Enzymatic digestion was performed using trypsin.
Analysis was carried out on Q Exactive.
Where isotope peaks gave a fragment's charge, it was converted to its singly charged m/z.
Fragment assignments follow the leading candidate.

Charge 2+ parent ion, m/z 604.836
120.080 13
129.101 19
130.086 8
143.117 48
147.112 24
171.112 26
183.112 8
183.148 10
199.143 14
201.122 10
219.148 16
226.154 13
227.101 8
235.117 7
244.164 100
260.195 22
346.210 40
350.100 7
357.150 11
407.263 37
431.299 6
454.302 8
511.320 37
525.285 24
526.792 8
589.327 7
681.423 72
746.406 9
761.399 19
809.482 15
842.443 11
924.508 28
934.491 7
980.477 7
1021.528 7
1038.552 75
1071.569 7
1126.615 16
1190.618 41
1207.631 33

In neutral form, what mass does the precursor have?
1207.657 Da, where the mass equals 2 times (m/z − 1.00728).

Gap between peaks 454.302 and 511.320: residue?
Gap of 57.018 observed, consistent with residue mass 57.021 for glycine (G).

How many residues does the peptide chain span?
It has 12 residues.

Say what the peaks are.
147.112 y1 +K; 244.164 y2 +P; 454.302 y4 +PI; 511.320 y5 +G; 681.423 y7 +GL; 809.482 y8 +Q; 924.508 y9 +D; 1038.552 y10 +N; 171.112 b2 +AV; 129.101 y1-H2O; 130.086 y1-NH3; 226.154 y2-H2O; 1021.528 y10-NH3; 143.117 a2

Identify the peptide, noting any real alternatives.
AVNDQGLGPIPK 0.99